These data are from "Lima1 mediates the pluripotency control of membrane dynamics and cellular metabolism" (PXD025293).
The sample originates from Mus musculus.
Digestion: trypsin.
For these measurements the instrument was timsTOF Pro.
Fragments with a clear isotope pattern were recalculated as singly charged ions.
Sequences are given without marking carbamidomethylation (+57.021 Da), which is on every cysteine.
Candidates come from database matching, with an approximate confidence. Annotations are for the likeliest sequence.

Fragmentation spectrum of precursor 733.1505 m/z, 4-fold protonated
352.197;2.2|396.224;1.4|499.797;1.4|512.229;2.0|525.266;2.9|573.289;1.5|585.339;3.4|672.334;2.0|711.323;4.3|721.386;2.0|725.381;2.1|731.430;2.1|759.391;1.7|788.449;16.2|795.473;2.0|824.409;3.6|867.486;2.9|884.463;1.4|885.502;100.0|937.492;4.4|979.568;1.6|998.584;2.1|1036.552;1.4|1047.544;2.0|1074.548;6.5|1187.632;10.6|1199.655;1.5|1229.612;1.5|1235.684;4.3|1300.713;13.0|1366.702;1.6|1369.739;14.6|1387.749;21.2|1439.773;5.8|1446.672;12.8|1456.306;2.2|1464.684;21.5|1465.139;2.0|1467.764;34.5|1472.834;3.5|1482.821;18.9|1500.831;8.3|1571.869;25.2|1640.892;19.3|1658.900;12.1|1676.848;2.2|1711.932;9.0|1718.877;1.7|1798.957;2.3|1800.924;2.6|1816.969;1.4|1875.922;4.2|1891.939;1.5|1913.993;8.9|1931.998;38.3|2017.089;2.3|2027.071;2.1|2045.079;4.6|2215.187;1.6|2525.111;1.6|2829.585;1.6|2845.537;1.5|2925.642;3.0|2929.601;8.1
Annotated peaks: 731.43 is y6; 788.45 is y7 +G; 885.50 is y8 +P; 998.58 is y9 +L; 499.80 is y9^2+; 352.20 is b3 +THI; 512.23 is b4 +C; 711.32 is b6 +QA; 824.41 is b7 +L; 937.49 is b8 +L; 1074.55 is b9 +H; 1187.63 is b10 +L; 1300.71 is b11 +L; 1387.75 is b12 +S; 1500.83 is b13 +L; 1571.87 is b14 +A; 1658.90 is b15 +S; 1816.97 is b17 +AS; 1932.00 is b18 +D; 2045.08 is b19 +L; 867.49 is y8-H2O; 1369.74 is b12-H2O; 1482.82 is b13-H2O; 1640.89 is b15-H2O; 1711.93 is b16-H2O; 1798.96 is b17-H2O; 1913.99 is b18-H2O; 2027.07 is b19-H2O; 1472.83 is a13; 2017.09 is a19; 396.22 is int(PGIQ); 525.27 is int(PGIQE)
Interpretation: THICQALLHLLSLASASDLPGIQETLK
Confidence: 99%
Other contenders: none
Elemental formula: C129H217N35O40S | Calculated monoisotopic mass: 2928.5743 Da | Error: -0.5 ppm | Intensity explained: 73% | Bond coverage: 17 of 26 | Order taken from the database: T1-I3, Q5-A6, A16-S17, I22-K27